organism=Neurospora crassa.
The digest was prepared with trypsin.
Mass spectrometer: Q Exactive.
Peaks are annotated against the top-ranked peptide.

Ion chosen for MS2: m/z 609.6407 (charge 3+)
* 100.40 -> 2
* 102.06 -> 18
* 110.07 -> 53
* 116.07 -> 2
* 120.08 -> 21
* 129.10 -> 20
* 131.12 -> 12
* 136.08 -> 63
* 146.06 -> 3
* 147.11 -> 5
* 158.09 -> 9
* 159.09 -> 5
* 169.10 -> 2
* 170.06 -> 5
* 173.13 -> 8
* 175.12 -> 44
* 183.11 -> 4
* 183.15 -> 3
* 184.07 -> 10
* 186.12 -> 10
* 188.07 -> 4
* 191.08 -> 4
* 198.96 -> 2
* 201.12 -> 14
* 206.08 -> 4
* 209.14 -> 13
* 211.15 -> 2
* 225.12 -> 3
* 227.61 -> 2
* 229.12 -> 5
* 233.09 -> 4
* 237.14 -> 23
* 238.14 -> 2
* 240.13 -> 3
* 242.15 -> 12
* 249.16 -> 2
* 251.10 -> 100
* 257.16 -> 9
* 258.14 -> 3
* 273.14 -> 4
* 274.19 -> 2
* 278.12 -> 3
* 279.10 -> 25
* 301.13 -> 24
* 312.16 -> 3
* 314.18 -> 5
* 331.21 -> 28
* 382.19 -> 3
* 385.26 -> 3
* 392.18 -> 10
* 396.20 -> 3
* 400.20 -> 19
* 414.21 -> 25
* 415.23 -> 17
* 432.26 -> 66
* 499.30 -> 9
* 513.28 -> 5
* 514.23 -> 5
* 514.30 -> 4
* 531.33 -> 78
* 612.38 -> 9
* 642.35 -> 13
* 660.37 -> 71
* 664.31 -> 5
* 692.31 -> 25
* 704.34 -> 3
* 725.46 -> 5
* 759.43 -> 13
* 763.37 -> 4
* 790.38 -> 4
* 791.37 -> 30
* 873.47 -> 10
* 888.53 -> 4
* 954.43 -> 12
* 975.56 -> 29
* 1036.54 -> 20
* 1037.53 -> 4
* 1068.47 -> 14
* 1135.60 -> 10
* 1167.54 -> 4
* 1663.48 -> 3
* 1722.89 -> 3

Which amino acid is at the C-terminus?
That is arginine (R).

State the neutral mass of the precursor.
The m/z less the proton mass (1.00728), all multiplied by 3, is 1825.900 Da.

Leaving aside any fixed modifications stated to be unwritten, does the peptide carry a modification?
No, none to report.

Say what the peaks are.
175.12 y1; 274.19 y2; 331.21 y3; 432.26 y4; 531.33 y5; 660.37 y6; 759.43 y7; 873.47 y8; 1036.54 y9; 1135.60 y10; 279.10 b2; 392.18 b3; 692.31 b5; 791.37 b6; 954.43 b7; 1068.47 b8; 1167.54 b9; 158.09 y1-NH3; 257.16 y2-NH3; 314.18 y3-NH3; 415.23 y4-NH3; 514.30 y5-NH3; 642.35 y6-H2O; 251.10 a2; 664.31 a5; 763.37 a6; 173.13 int(VT-CO); 183.11 int(VT-H2O); 201.12 int(VT); 209.14 int(HV-CO); 229.12 int(VE); 237.14 int(HV); 240.13 int(VTG-H2O); 258.14 int(VTG); 273.14 int(YH-CO); 301.13 int(YH); 400.20 int(YHV); 414.21 int(LYH); 513.28 int(LYHV); 102.06 Imm-E; 110.07 Imm-H; 136.08 Imm-Y

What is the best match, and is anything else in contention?
DYLYHVYNVEVTGVR (prob. 99%)

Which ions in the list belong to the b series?
b2, b3, b5, b6, b7, b8 and b9.

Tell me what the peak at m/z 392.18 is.
m/z 392.18 = b3; the first 3 residues (DYL), charge 1+.

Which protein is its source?
Large ribosomal subunit protein uL23m (mrp20, Q7SA60), residues 60 to 74.

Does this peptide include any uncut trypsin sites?
There are none.